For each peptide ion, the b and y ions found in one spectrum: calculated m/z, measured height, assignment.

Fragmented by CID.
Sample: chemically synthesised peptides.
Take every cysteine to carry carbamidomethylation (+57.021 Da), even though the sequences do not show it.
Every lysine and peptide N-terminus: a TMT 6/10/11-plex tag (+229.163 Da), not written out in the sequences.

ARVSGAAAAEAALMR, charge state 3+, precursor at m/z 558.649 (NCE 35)
175.119;70(y1) 229.158;40(b2(2+)) 245.644;10(y4(2+)) 301.207;10(b1) 306.159;50(y2) 322.208;20(b4(2+)) 350.719;40(b5(2+)) 386.237;70(b6(2+)) 419.243;70(y3) 421.756;250(b7(2+))
457.308;330(b2) 490.281;170(y4) 492.793;450(b9(2+)) 561.318;30(y5) 592.833;639(b11(2+)) 628.351;999(b12(2+)) 684.893;210(b13(2+)) 687.370;20(y14(2+)) 690.360;280(y6) 700.430;20(b5)
750.414;90(b14(2+)) 761.397;350(y7) 771.467;50(b6) 832.435;130(y8) 842.505;70(b7) 903.472;60(y9) 913.542;60(b8) 974.509;20(y10) 984.579;30(b9) 1031.530;10(y11)
1118.562;10(y12) 1255.696;10(b12)

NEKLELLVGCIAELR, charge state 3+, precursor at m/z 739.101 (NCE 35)
288.203;270(y2) 344.213;40(b1) 415.760;120(b3(2+)) 417.246;20(y3) 472.302;190(b4(2+)) 473.256;110(b2) 488.283;50(y4) 536.824;799(b5(2+)) 572.331;10(y10(2+)) 593.366;999(b6(2+))
601.367;50(y5) 636.853;30(y11(2+)) 649.908;859(b7(2+)) 699.442;759(b8(2+)) 727.953;100(b9(2+)) 761.397;100(y6) 807.968;320(b10(2+)) 818.419;699(y7) 830.514;20(b3) 864.510;210(b11(2+))
872.024;180(y13(2+)) 900.029;320(b12(2+)) 917.487;440(y8) 936.545;70(y14(2+)) 943.598;20(b4) 964.550;659(b13(2+)) 1021.092;130(b14(2+)) 1030.571;899(y9) 1072.640;40(b5) 1143.655;210(y10)
1185.724;40(b6) 1272.698;60(y11) 1298.808;40(b7) 1385.782;30(y12) 1397.877;30(b8)

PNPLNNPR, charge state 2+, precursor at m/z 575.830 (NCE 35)
175.119;120(y1) 272.172;260(y2) 307.174;50(y5(2+)) 327.223;40(b1) 355.701;40(y6(2+)) 386.215;120(y3) 412.722;30(y7(2+)) 441.266;919(b2) 500.258;160(y4) 538.319;160(b3)
613.342;100(y5) 651.403;360(b4) 710.394;999(y6) 765.446;579(b5) 824.437;180(y7) 879.489;919(b6) 976.541;190(b7)

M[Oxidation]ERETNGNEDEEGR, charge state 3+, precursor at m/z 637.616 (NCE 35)
232.140;500(y2) 361.183;375(y3) 605.253;375(y5) 703.301;250(y12(2+)) 711.312;624(b10(2+)) 775.833;500(b11(2+)) 840.354;999(b12(2+)) 868.865;125(b13(2+))

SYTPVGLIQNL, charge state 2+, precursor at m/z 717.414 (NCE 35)
246.145;78(y2) 374.203;294(y3) 480.266;118(b2) 487.287;333(y4) 581.313;686(b3) 600.372;39(y5) 657.393;372(y6) 678.366;20(b4) 777.434;510(b5) 834.456;118(b6)
853.514;549(y8) 947.540;960(b7) 954.562;118(y9) 1060.624;999(b8) 1188.683;333(b9)

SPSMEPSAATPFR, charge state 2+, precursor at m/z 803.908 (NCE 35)
317.202;290(b1) 419.240;70(y3) 488.248;30(y9(2+)) 501.287;80(b3) 520.288;50(y4) 591.325;40(y5) 632.328;140(b4) 645.811;30(y12(2+)) 662.362;50(y6) 749.394;20(y7)
761.370;709(b5) 846.447;999(y8) 858.423;20(b6) 945.455;40(b7) 975.489;120(y9) 1016.492;70(b8) 1087.529;130(b9) 1106.530;80(y10) 1188.577;190(b10) 1193.562;50(y11)
1290.615;859(y12) 1432.698;70(b12)

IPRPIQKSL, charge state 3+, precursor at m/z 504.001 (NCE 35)
219.134;40(y2) 298.708;470(b3(2+)) 343.254;739(b1) 347.234;40(b4(2+)) 403.776;40(b5(2+)) 440.307;40(b2) 457.797;150(y6(2+)) 535.848;10(y7(2+)) 576.392;420(y3) 584.374;999(y8(2+))
596.408;60(b3) 646.434;20(b7(2+)) 689.950;10(b8(2+)) 693.461;30(b4) 704.450;480(y4) 806.545;10(b5) 817.534;40(y5) 914.587;320(y6) 934.604;30(b6)

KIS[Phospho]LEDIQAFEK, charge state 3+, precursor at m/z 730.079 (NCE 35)
294.218;80(b1(2+)) 326.697;10(y3(2+)) 350.760;50(b2(2+)) 376.276;689(y1) 426.245;20(y5(2+)) 434.259;30(b3(2+)) 482.787;20(y6(2+)) 490.801;50(b4(2+)) 505.318;500(y2) 540.300;60(y7(2+))
555.322;340(b5(2+)) 587.428;100(b1) 604.822;30(y8(2+)) 612.836;619(b6(2+)) 652.387;999(y3) 661.364;110(y9(2+)) 669.378;470(b7(2+)) 700.512;290(b2) 723.424;350(y4) 733.407;110(b8(2+))
744.863;30(y10(2+)) 768.926;370(b9(2+)) 801.405;40(y11(2+)) 842.460;290(b10(2+)) 851.482;509(y5) 867.510;50(b3) 906.981;120(b11(2+)) 964.567;589(y6) 980.595;40(b4) 1079.593;210(y7)
1109.637;20(b5) 1208.636;90(y8) 1224.664;20(b6) 1321.720;80(y9) 1488.719;20(y10)

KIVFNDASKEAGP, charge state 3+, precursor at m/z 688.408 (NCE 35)
294.218;64(b1(2+)) 350.760;113(b2(2+)) 400.294;226(b3(2+)) 473.828;113(b4(2+)) 530.850;113(b5(2+)) 559.288;32(y9(2+)) 587.428;242(b1) 588.363;999(b6(2+)) 623.882;161(b7(2+)) 632.822;64(y10(2+))
667.398;161(b8(2+)) 682.356;16(y11(2+)) 700.512;32(b2) 730.430;64(y5) 799.581;48(b3) 817.462;129(y6) 846.027;113(b9(2+)) 888.499;290(y7) 910.548;113(b10(2+)) 946.066;129(b11(2+))
946.649;129(b4) 974.577;161(b12(2+)) 1003.526;64(y8) 1117.569;48(y9) 1175.719;32(b6) 1246.756;16(b7) 1264.637;64(y10)

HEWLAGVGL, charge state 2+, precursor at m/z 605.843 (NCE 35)
189.123;10(y2) 288.192;10(y3) 345.213;30(y4) 398.221;70(b4(2+)) 416.250;40(y5) 433.740;100(b5(2+)) 462.250;999(b6(2+)) 496.272;20(b2) 511.785;569(b7(2+)) 529.334;20(y6)
540.295;480(b8(2+)) 682.351;40(b3) 795.435;110(b4) 866.472;140(b5) 923.494;110(b6) 1022.562;20(b7)

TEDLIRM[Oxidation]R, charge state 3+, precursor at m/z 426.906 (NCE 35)
352.715;999(y5(2+)) 410.229;118(y6(2+)) 460.260;118(b2) 575.287;764(b3) 688.371;59(b4)